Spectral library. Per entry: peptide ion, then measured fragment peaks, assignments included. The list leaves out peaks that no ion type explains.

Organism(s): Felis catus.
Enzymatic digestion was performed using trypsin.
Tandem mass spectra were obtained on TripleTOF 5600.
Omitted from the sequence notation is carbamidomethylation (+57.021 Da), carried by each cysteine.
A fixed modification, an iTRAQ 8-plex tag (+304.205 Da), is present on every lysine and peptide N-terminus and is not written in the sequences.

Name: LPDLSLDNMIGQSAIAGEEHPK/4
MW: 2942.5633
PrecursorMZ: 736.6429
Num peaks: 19
110.072 38 Imm-H
272.164 10 y(4) 3+
273.122 9 internal-GQS
305.210 20 whole tag
343.163 9 internal-LDN
390.300 10 a(1)
418.296 100 b(1)
451.318 46 y(1)
548.368 100 y(2)
630.365 37 b(3)
641.318 11 internal-PDLSLD
743.464 18 b(4)
812.477 16 b(5)-H2O
1000.544 11 y(6)
1058.595 10 b(7)
1071.580 9 y(7)
1172.646 20 b(8)
1342.723 13 y(10)
1473.803 10 b(11)
Probability: 0.99